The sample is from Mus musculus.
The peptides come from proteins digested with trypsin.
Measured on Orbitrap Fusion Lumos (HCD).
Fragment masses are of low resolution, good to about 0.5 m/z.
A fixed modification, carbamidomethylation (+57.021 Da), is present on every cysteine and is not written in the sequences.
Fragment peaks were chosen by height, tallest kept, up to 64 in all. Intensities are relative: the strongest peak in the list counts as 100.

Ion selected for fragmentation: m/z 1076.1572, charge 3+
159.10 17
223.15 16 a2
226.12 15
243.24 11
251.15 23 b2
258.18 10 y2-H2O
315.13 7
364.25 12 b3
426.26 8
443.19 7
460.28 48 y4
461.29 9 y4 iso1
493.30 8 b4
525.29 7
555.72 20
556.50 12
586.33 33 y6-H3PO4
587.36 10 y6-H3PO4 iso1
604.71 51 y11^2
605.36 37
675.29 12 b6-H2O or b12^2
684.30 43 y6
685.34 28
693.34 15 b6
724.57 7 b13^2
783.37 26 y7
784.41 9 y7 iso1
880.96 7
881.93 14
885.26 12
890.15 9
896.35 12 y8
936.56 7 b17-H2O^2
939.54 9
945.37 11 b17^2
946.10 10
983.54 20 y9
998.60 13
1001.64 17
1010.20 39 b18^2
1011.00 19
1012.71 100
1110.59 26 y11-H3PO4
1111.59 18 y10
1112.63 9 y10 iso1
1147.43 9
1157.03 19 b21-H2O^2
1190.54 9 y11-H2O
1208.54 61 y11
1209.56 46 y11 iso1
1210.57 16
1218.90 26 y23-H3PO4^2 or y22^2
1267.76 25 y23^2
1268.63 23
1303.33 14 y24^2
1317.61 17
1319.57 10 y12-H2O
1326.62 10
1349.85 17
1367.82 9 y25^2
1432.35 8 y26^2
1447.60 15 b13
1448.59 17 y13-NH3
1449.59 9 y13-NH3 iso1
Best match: SYLEEAPERSEGVQDAQEPQSLVGS[+79.9663]PSTR (prob. 95%)
Modified residues: phosphorylation on S25
Formula: C131H209N38O55P
Matched intensity: 61%
Protein match: Rho guanine nucleotide exchange factor 12 (Arhgef12, F8VQN6)
Position in protein: 318-346
Organism: Mus musculus
Precursor neutral mass: 3225.450 Da
Residues the ladder does not order: S1-Y2, P7-V13, Q14-Q17, G24-S25, P26-R29